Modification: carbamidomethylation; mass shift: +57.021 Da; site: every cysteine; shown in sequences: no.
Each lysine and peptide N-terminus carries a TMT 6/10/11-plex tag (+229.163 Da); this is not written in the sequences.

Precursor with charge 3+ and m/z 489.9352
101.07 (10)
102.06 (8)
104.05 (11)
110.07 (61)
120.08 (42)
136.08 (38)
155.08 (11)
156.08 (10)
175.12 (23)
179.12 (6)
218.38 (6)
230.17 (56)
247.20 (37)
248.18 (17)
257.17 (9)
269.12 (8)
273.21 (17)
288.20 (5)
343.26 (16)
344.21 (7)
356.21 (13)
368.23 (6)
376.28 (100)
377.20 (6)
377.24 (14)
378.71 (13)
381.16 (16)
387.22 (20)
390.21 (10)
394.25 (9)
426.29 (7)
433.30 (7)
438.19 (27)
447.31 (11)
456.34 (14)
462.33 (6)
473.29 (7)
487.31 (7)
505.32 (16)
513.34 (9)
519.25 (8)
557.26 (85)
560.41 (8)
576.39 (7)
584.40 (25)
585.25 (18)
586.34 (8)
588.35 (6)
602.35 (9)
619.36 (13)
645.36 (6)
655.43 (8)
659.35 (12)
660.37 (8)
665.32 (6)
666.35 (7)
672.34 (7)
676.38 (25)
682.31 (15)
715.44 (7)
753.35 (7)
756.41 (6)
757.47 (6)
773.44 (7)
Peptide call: LIQMAYESQR (0.99)
Modified residues: only the fixed ones; Molecular formula: C61[13C]4H107N16[15N]O19S; Explained intensity: 24%; Backbone bonds with an ion: 8 of 9; Precursor neutral mass: 1466.784 Da; Order not fixed by the main ion series: S8-Q9
Assigned peaks:
y1 175.12
y3 390.21
y4 519.25
y5 682.31
y6 753.35
b1 343.26
b2 456.34
b3 584.40
b4 715.44
imm Q 101.07
imm E 102.06
imm M 104.05
imm Y 136.08
whole tag 230.17

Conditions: In terms of species, the sample is from Rattus norvegicus. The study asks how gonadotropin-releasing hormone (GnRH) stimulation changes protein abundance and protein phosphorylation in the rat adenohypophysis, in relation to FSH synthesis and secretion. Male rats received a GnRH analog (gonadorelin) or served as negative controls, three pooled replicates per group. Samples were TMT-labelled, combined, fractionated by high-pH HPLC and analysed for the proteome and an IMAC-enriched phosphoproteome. Recorded for this sample: material: adenohypophysis; multiplexed conditions: negative control and GnRH (gonadorelin) treated. The digesting enzyme was trypsin. The mass spectrometer used was Q Exactive HF, with HCD as the fragmentation method.